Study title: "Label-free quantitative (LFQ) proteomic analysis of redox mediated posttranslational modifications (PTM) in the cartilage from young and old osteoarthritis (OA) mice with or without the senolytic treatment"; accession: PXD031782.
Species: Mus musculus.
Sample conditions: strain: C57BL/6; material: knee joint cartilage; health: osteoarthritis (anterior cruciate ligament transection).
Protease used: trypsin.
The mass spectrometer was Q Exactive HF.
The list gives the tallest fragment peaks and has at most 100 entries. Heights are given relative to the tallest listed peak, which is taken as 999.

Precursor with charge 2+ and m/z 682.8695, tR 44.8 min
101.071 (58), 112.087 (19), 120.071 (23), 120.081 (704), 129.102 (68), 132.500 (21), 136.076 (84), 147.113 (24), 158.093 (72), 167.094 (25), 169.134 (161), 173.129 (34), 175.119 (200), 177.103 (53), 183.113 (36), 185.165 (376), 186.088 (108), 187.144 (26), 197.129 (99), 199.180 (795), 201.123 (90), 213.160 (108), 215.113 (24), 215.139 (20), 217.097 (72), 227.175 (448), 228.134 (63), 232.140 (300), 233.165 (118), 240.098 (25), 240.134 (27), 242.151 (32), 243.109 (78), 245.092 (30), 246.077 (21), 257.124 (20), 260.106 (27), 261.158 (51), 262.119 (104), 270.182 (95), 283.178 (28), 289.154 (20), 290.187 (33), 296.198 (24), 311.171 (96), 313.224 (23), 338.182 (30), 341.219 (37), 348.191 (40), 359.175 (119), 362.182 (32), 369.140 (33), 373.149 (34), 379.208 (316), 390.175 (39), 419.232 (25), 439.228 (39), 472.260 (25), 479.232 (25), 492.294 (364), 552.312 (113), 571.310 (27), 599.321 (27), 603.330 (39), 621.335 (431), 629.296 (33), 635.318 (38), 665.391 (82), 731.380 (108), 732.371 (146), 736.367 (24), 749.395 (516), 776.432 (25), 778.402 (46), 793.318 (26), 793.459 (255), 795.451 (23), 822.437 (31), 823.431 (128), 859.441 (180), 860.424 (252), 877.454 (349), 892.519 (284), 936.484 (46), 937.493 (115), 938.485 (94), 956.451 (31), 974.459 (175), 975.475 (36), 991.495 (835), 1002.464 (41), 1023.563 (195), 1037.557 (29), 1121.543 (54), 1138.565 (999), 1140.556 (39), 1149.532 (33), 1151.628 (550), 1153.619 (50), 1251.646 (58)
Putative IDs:
1. ILFNQQELFGR: 99%
Molecular formula: C63H97N17O17 | Error: -0.3 ppm | Share of listed intensity explained: 63% | Protein: Inhibitor of carbonic anhydrase (Inhca, Q9DBD0) | Protein's organism: Mus musculus
Assigned peaks: 101.071: immonium Q | 112.087: immonium R-NH3 | 120.081: immonium F | 158.093: y1-NH3 | 175.119: y1 | 199.180: a2 | 215.113: y2-NH3 | 227.175: b2 | 232.140: y2 | 233.165: int(LF-CO) | 243.109: int(NQ) | 257.124: int(QQ) | 261.158: int(LF) | 262.119: int(FN) | 311.171: y5 2+ | 362.182: y3-NH3 | 379.208: y3 | 390.175: int(FNQ) | 439.228: y7 2+ | 492.294: y4 | 599.321: b5-NH3 | 603.330: y5-H2O | 621.335: y5 | 731.380: y6-H2O | 732.371: y6-NH3 | 749.395: y6 | 859.441: y7-H2O | 860.424: y7-NH3 | 877.454: y7 | 974.459: y8-NH3 | 991.495: y8 | 1121.543: y9-NH3 | 1138.565: y9 | 1251.646: y10
Probable second peptide in the scan: IVGAMVQIITYR (2+, m/z 682.39): 213.160: b2 | 270.182: b3 | 338.182: y2 | 341.219: b4 | 472.260: b5 | 552.312: y4 | 793.459: y6 | 892.519: y7 | 1023.563: y8 | 1151.628: y10